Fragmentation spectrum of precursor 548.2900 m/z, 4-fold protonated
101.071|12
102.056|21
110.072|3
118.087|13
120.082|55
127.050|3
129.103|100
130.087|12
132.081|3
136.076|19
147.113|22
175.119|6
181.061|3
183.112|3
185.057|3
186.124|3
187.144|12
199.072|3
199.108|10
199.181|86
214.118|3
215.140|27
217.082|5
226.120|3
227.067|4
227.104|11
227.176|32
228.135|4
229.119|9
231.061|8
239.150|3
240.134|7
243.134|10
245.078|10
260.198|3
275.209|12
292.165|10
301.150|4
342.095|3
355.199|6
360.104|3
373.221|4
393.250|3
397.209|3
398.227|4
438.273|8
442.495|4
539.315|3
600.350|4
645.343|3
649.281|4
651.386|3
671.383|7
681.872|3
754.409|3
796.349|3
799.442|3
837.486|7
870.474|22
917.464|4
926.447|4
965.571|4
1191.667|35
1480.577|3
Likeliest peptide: LIIEDDEGNPEKSVNVYKK
Certainty: 99%
Mods: none
Elemental formula: C96H156N24O34
Calculated monoisotopic mass: 2189.1216 Da
Error: +4.2 ppm
Cleavages seen: 9 of 18
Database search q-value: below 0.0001
Neutral mass: 2189.131 Da
Order taken from the database: I3-E7, G8-N9, P10-E11, S13-V14, N15-V16
Peaks accounted for: y1-H2O 129.10, a2 199.18, y10 1191.67, b2 227.18, y1 147.11, E immonium 102.06, Y immonium 136.08, y2 275.21, y1-NH3 130.09, y3 438.27, y7 837.49, internal PEK 355.20, internal SVN 301.15, y8 965.57, internal EDD 360.10, y12++ 681.87, y5 651.39, internal EDD-H2O 342.10
Probably mixed in: LLAQANLPTR/2 at m/z 548.83, with y1 175.12, y3 373.22, y5 600.35, y6 671.38, y7 799.44

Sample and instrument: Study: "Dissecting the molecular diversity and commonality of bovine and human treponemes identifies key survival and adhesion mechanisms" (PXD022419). Sample details: material: cell pellet. Digestion was done with trypsin. Spectra were acquired on Q Exactive.